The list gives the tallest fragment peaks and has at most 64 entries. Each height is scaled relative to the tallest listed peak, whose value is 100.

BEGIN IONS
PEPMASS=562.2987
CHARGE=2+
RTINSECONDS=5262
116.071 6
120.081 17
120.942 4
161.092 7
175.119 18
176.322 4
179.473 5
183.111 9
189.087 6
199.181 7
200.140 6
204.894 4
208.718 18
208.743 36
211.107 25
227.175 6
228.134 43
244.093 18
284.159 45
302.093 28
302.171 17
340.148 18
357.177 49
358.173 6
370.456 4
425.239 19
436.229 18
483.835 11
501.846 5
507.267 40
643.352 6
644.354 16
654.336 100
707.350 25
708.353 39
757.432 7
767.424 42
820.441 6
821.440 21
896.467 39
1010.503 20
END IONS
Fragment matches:
- 175.119: y1
- 436.229: y3
- 507.267: y4
- 654.336: y5
- 767.424: y6
- 896.467: y7
- 1010.503: y8
- 228.134: b2
- 357.177: b3
- 211.107: b2-NH3
- 340.148: b3-NH3
- 200.140: a2
- 244.093: internal-NE
- 120.081: immonium F
Interpretation: LNELFANFR
Confidence: 0.99
Formula: C52H78N14O14
Backbone bonds with an ion: 7 of 8
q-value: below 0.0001
From protein: Signal recognition particle receptor FtsY (ftsY, A0A3Q8CXS4)
Organism: Liquorilactobacillus hordei

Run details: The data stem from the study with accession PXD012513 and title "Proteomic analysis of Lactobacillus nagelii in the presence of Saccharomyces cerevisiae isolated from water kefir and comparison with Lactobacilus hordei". Cultures TCA-precipitated, acetone washed, urea lysis with glass-bead disruption, DTT reduction, chloroacetamide alkylation, trypsin digestion, C18 desalting; nanoLC C18 120 min gradient on Q Exactive HF, data-dependent HCD, label-free. Sample conditions: organism: Liquorilactobacillus hordei; strain: TMW 1.1822; material: whole culture cells; treatment: none (single culture); time: 10 hour; medium: water kefir medium. Digestion protease: trypsin. Acquired on Q Exactive HF with HCD.